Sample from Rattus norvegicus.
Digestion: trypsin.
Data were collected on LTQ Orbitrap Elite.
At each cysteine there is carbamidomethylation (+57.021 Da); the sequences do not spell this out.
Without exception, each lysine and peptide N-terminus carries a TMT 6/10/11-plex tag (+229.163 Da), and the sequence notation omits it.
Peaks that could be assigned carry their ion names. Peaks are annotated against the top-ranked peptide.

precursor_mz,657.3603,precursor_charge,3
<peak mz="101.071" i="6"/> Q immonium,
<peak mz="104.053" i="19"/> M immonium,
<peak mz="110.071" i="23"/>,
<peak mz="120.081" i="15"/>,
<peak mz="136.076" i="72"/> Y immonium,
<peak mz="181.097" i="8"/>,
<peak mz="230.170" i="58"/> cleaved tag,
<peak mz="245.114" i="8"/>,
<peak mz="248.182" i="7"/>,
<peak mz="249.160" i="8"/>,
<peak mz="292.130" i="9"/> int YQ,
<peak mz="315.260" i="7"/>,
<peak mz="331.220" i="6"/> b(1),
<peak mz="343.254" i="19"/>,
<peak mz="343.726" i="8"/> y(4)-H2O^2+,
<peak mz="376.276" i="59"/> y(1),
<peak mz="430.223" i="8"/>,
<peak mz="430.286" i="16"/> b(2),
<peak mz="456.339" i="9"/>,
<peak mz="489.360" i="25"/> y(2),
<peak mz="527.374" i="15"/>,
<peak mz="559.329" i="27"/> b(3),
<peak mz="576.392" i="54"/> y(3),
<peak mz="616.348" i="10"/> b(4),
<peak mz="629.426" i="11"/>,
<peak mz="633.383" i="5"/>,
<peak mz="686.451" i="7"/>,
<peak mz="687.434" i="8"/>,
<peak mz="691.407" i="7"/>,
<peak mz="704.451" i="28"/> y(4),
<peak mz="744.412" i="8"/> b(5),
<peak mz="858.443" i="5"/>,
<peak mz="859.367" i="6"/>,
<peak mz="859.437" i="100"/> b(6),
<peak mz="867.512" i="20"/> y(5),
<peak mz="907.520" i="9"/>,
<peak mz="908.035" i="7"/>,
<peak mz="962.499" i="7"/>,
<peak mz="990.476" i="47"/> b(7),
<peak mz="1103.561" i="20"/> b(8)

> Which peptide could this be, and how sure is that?
TVEGQDMLYQSLK
Confidence: 99%

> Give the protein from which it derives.
AP-1 complex subunit beta-1 (Ap1b1, P52303), residues 892 to 904.